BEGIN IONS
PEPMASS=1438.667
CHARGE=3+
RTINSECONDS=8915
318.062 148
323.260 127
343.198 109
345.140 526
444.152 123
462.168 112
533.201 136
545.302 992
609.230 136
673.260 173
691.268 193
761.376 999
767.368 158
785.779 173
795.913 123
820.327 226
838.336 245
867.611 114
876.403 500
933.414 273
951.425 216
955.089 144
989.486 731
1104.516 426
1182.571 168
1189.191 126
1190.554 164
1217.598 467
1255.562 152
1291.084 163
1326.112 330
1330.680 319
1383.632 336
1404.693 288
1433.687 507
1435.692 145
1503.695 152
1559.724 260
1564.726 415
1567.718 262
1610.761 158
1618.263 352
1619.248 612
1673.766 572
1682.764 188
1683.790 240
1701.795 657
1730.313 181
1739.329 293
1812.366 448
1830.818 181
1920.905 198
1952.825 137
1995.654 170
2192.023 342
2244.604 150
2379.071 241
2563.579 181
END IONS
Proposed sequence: TQDMGSAFIQTQQLNAAMADTFLEHMCLLDIDSEPTTAR
Match confidence: 0.99
Modified residues: none; Molecular formula: C182H289N49O64S4; Cleavages seen: 21 of 38; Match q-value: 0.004; Protein's organism: Sparus aurata; Precursor neutral mass: 4312.979 Da; Residues whose order the peaks leave open: T1-D3, M4-G5, S6-A7, Q13-N15, A16-D20, T21-L23, S33-E34, P35-R39
Explained peaks: 545.302 (y5) | 761.376 (y7) | 876.403 (y8) | 989.486 (y9) | 1104.516 (y10) | 1217.598 (y11) | 1330.680 (y12) | 1433.687 (y13) | 1564.726 (y14) | 1701.795 (y15) | 1830.818 (y16) | 2192.023 (y19) | 1326.112 (y24^2+) | 1503.695 (y27^2+) | 1567.718 (y28^2+) | 1618.263 (y29^2+) | 1812.366 (y32^2+) | 345.140 (b3) | 533.201 (b5) | 691.268 (b7) | 838.336 (b8) | 951.425 (b9) | 1683.790 (y15-H2O) | 1673.766 (y30-NH3^2+) | 1730.313 (y31-NH3^2+) | 673.260 (b7-H2O) | 820.327 (b8-H2O) | 933.414 (b9-H2O) | 343.198 (internal-IQT)

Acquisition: Sampled organism(s): Sparus aurata. Sample details: material: skin mucus; treatment: hypoxia. The peptides come from proteins digested with trypsin. The mass spectrometer used for acquisition was Q Exactive.